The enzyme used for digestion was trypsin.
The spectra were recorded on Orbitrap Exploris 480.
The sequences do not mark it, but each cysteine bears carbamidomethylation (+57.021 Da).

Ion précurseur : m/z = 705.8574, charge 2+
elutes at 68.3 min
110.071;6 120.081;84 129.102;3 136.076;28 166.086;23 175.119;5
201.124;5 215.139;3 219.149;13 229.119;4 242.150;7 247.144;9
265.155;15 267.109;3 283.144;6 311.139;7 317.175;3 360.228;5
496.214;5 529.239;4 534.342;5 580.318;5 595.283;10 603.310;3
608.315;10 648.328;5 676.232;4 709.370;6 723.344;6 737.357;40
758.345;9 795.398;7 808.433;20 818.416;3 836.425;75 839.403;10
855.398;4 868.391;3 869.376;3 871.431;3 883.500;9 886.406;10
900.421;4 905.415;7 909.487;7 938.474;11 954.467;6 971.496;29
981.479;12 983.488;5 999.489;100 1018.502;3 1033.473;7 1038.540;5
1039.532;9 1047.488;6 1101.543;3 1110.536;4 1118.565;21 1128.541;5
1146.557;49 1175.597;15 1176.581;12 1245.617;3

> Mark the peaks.
999.489 is b8, 120.081 is F immonium, 836.425 is b7, 1146.557 is b9, 737.357 is b6, 971.496 is a8, 136.076 is Y immonium, 166.086 is y1, 1118.565 is a9, 808.433 is a7, 265.155 is y2, 981.479 is b8-H2O, 608.315 is b5, 247.144 is y2-H2O, 242.150 is b2, 311.139 is internal YF, 283.144 is internal YF-CO, 110.071 is H immonium, 201.124 is internal EV-CO, 496.214 is internal TQHE, 1128.541 is b9-H2O, 580.318 is a5, 529.239 is internal HEVY, 229.119 is internal EV, 818.416 is b7-H2O, 267.109 is internal HE, 1245.617 is b10

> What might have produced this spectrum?
  LQTQHEVYFVF 95%

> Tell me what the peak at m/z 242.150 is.
m/z 242.150 = b2; the first 2 residues (LQ), charge 1+.

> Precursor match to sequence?
The computed m/z is 705.8563; the error is therefore +1.6 ppm.

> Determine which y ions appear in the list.
y1 and y2.

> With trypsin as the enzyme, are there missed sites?
No, none.